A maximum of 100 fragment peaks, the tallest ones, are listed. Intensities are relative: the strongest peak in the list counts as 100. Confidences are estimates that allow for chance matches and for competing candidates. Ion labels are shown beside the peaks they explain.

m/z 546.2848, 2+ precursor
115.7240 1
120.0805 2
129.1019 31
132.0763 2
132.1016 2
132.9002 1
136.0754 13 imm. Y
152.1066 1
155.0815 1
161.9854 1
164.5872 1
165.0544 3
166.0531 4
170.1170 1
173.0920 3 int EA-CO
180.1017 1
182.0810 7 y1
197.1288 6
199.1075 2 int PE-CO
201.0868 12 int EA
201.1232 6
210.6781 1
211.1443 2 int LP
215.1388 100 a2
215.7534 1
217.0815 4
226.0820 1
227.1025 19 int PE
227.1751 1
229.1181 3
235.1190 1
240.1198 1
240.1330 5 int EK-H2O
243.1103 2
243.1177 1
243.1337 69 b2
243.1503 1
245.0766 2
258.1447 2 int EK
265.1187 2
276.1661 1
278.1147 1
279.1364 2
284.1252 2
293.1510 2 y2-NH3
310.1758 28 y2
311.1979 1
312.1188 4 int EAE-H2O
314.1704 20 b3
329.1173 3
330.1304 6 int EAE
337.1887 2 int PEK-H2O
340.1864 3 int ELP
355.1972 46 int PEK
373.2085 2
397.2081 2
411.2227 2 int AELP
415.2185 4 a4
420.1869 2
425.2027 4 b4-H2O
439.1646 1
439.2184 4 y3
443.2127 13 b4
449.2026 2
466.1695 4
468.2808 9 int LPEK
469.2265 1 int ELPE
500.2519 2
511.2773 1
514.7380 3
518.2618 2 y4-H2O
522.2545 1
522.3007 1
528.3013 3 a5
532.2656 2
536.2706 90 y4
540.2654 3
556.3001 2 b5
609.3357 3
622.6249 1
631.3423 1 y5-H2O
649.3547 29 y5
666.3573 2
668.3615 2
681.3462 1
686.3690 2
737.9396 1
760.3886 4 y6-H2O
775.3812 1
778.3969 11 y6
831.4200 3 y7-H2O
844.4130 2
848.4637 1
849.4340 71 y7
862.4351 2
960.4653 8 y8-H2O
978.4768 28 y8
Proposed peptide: LEAELPEKY
Confidence: confident
Competing matches: n/a
Modifications: none; Chemical formula: C50H78N10O17; Calculated mass: 1090.5546 Da; Mass error: +0.4 ppm; Intensity explained: 81%; Bonds covered: 8 of 8; Species: Homo sapiens; Residues the ladder does not order: none

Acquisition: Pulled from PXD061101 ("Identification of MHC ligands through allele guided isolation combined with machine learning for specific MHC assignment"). The sample was taken from Homo sapiens. Experimental condition: strain: LP-1; material: cell line MHC class I immunopeptides; extract: 50% acetonitrile C18 elution. The peptides were analyzed without enzymatic digestion. Instrument used: Q Exactive. Fragmentation used: HCD.